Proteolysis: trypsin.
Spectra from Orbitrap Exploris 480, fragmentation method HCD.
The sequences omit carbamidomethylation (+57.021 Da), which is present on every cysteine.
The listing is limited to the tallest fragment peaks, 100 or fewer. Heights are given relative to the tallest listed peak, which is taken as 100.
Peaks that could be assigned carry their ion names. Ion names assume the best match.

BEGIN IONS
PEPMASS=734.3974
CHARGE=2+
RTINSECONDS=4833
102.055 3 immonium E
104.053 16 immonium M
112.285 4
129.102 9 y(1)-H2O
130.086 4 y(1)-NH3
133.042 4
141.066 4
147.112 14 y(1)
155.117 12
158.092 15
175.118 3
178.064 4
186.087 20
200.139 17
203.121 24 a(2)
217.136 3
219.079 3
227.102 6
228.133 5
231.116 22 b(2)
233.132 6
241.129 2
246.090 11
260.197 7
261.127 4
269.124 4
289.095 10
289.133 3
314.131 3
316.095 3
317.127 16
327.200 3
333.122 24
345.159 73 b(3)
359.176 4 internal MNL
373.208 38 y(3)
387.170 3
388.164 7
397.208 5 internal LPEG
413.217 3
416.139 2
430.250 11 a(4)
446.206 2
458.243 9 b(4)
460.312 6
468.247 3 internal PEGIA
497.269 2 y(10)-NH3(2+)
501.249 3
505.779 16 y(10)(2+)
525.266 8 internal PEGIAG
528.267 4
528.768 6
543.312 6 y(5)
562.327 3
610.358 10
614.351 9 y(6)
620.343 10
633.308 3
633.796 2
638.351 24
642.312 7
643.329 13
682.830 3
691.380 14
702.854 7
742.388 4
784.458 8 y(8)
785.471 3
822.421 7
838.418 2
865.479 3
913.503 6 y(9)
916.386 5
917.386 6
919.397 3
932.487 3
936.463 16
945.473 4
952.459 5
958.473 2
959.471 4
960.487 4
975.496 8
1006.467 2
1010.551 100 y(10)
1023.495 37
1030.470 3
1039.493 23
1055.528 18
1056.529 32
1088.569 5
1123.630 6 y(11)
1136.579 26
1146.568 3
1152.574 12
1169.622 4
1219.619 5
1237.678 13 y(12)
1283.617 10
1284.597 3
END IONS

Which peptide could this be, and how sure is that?
VMNLPEGIAGIPEK [secure]
Probable second peptide in the scan: NAM(ox)LSNMACSLIK [z=2] - b(2) 186.087, y(2) 260.197, b(3) 333.122, b(4) 446.206, y(4) 460.312, y(5) 620.343, y(6) 691.380, y(7) 822.421, y(8) 936.463, y(9) 1023.495, y(10) 1136.579, y(11) 1283.617